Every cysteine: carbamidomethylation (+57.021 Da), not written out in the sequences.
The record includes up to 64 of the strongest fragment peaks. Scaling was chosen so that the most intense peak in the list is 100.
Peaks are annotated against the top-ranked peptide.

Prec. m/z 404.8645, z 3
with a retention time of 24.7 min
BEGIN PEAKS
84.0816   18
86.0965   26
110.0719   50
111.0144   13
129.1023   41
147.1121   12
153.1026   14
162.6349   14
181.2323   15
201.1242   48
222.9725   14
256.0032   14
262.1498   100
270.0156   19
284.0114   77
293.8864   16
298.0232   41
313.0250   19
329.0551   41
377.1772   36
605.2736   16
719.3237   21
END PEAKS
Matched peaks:
  262.15 y2 +SR
  377.18 y3 +D
  605.27 y5 +PM
  719.32 y6 +N
  201.12 a2
  84.08 immonium K-NH3
  86.10 immonium L/I
  110.07 immonium H
Top hit: DIHKNPMDSR
Match probability: 90%
Elemental formula: C49H81N17O17S | Share of listed intensity explained: 47% | Bond coverage: 4 of 9 | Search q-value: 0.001 | Taxon: Streptococcus pneumoniae | Neutral mass: 1211.572 Da | Order taken from the database: D1-K4, P6-M7, S9-R10

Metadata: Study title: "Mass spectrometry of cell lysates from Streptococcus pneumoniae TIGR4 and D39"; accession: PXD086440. The study's record names Streptococcus pneumoniae TIGR4 and Streptococcus pneumoniae D39. Peptides were produced with trypsin as the protease. These spectra were measured on Q Exactive HF.